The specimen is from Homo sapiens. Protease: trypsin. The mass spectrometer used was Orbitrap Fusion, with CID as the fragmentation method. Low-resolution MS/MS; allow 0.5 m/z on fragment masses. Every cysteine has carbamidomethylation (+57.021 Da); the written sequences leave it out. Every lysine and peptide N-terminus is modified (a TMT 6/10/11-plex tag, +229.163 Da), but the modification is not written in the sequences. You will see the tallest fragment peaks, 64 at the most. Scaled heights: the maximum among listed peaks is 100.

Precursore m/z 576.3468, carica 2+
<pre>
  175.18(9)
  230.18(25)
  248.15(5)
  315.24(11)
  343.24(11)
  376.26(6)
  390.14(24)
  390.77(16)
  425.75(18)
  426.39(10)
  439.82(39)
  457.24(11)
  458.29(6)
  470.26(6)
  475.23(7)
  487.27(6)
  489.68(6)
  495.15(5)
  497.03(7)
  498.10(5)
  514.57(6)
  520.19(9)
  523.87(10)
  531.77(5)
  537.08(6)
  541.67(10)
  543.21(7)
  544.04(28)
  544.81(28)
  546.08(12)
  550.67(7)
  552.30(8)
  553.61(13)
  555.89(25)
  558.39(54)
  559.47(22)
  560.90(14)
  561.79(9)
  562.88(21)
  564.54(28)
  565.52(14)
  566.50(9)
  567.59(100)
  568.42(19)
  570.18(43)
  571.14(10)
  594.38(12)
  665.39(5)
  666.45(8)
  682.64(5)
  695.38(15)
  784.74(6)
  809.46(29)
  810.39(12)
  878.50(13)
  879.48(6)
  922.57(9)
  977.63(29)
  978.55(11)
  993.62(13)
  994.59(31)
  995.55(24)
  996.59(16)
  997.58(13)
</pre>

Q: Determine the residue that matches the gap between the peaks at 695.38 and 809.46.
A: Gap 114.08: asparagine (N), residue mass 114.04.

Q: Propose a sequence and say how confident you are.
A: LNHANVVR
Posterior probability: 0.99
Lower-ranked matches: n/a

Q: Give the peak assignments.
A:
mz,ion
175.18,y1
487.27,y4
558.39,y5
695.38,y6
809.46,y7
343.24,b1
457.24,b2
594.38,b3
665.39,b4
878.50,b6
439.82,b6^2
977.63,b7
470.26,y4-NH3
315.24,a1
567.59,parent-H2O^2
559.47,y5+i
810.39,y7+i
879.48,b6+i
978.55,b7+i

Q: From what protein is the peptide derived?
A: Inactive tyrosine-protein kinase 7 (PTK7, Q13308), residues 853 to 860.